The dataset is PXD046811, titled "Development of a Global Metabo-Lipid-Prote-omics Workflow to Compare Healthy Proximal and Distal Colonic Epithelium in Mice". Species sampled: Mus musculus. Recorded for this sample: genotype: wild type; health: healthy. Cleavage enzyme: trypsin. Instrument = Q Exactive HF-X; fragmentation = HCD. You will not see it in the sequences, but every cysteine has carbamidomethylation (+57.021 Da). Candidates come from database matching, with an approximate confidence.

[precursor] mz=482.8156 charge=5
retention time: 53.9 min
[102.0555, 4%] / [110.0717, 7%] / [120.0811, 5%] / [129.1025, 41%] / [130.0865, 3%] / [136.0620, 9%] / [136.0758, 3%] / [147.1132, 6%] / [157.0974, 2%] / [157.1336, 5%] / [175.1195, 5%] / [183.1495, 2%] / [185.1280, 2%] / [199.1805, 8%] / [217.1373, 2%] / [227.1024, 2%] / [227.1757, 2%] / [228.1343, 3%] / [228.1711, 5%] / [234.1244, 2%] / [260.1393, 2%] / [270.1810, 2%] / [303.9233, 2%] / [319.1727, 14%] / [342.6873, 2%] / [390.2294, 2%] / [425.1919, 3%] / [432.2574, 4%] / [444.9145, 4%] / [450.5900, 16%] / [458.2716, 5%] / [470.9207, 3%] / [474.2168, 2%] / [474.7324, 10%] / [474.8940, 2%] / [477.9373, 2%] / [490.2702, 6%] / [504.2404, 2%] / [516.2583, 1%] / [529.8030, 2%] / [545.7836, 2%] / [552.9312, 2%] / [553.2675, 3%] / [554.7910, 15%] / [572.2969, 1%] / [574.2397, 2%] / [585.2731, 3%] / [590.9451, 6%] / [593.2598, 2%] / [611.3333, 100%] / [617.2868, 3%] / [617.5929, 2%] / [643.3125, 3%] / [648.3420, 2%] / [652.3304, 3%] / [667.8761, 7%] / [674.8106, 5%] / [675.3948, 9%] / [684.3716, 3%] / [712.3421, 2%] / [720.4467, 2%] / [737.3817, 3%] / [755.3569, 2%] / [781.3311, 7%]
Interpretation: TWHPEHFVCTHCQEEIGSR, high, 90%
Molecular formula: C103H148N32O32S2
Calculated mass: 2409.0379 Da
Matched intensity: 12%
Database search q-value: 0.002
Protein match: Paxillin (Pxn, Q8VI36)
Position in protein: 376-394
Organism: Mus musculus
Neutral mass: 2409.042 Da
Stretches of unproven order: T1-H3, P4-Q13, G17-S18
Interpreted peaks:
- 175.1195: y1
- 319.1727: y3
- 432.2574: y4
- 425.1919: b3
- 574.2397: b13^3
- 504.2404: b4-H2O
- 260.1393: a2
- 102.0555: imm E
- 110.0717: imm H
- 120.0811: imm F